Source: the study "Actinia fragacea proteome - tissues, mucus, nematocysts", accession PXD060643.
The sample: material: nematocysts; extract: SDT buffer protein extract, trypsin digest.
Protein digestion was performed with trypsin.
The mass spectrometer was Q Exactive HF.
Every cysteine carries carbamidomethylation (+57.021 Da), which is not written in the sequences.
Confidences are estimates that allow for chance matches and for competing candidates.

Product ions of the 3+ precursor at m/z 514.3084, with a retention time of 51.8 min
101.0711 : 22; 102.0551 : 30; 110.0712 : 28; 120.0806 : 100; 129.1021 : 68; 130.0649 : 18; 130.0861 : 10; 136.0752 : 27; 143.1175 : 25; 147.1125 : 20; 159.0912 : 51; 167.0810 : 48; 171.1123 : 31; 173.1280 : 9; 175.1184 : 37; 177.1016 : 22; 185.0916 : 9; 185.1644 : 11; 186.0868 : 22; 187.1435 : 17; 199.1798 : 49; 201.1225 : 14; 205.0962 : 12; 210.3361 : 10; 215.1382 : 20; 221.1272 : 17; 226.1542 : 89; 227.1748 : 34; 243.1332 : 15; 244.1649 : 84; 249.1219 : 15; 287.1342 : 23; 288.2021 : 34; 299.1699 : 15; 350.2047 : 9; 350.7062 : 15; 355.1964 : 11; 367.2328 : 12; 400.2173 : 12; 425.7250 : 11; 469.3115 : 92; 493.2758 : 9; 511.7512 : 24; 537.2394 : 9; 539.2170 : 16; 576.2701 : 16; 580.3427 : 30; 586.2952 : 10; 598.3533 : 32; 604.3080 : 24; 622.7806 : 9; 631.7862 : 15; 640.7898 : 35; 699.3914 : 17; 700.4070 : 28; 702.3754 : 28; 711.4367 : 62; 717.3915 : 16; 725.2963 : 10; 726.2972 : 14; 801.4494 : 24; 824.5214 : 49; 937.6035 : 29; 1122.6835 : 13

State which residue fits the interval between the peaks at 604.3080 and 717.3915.
The step is 113.0835; leucine or isoleucine (L/I) has residue mass 113.0841 and matches it.

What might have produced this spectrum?
1) IGFTGQLLIEPKPK, confident, 99%

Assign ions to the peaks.
101.0711 [immonium Q], 102.0551 [immonium E], 120.0806 [immonium F], 129.1021 [y1-H2O], 130.0861 [y1-NH3], 143.1175 [a2], 147.1125 [y1], 171.1123 [b2], 226.1542 [y2-H2O], 244.1649 [y2], 287.1342 [int(TGQ)], 299.1699 [int(GQL)], 355.1964 [int(EPK)], 400.2173 [int(TGQL)], 469.3115 [y4], 580.3427 [y5-H2O], 586.2952 [b6-H2O], 598.3533 [y5], 604.3080 [b6], 711.4367 [y6], 717.3915 [b7], 824.5214 [y7], 937.6035 [y8], 1122.6835 [y10]

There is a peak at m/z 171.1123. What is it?
m/z 171.1123 is b2: the first 2 residues (IG), charge 1+.

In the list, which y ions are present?
y1, y2, y4, y5, y6, y7, y8 and y10.

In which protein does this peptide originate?
Xylose isomerase (LOC116290900, A0A6P8HMK7, Actinia tenebrosa), residues 243 to 256.

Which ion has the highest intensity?
Identity of m/z 120.0806: immonium F - the immonium ion of phenylalanine.